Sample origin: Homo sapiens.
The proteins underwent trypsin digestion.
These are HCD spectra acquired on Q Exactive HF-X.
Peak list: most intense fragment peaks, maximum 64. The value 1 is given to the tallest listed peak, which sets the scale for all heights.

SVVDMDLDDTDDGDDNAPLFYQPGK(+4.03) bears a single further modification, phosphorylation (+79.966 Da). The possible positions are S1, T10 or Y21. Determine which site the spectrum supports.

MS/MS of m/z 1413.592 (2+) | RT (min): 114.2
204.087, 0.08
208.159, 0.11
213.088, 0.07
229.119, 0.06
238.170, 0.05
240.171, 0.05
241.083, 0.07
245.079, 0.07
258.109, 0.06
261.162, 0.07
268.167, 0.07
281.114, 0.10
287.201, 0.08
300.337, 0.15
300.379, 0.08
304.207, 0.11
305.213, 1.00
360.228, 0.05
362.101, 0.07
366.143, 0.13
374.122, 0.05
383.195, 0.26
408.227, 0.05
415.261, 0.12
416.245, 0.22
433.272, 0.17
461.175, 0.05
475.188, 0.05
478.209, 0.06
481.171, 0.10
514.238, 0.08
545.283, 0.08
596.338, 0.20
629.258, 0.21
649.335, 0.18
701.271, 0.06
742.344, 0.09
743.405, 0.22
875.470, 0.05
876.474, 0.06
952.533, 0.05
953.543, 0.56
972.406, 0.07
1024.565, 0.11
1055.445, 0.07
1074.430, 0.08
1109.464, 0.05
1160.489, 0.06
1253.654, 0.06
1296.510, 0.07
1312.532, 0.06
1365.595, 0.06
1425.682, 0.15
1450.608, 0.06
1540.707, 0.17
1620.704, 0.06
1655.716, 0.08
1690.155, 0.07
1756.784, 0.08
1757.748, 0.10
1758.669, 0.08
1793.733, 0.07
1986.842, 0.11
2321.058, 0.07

Ion(s) b3+ at 366.143, b4+ at 481.171 and y18+ at 1986.842: match for S1, no match for T10. S1 fits y5+ at 596.338, y6+ at 743.405 and y8+ at 953.543; the alternative, Y21, fails to. Assigned site S1: S(+79.97)VVDMDLDDTDDGDDNAPLFYQPGK(+4.03).

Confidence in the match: secure
Labelled peaks: y2+ (208.159), internal DL (229.119), internal LF (261.162), b3-H3PO4+ (268.167), y3-H2O+ (287.201), y3+ (305.213), internal DMD (362.101), b3+ (366.143), b4-H3PO4+ (383.195), y4-H2O+ (415.261), y4-NH3+ (416.245), y4+ (433.272), internal DMDL (475.188), b4+ (481.171), b5-H3PO4+ (514.238), y5+ (596.338), b6-H3PO4+ (629.258), internal PLFYQ (649.335), b7-H3PO4+ (742.344), y6+ (743.405), y8+ (953.543), b9-H3PO4+ (972.406), y9+ (1024.565), y11+ (1253.654), y13+ (1425.682), y14+ (1540.707), y15+ (1655.716), y16+ (1756.784), y18+ (1986.842)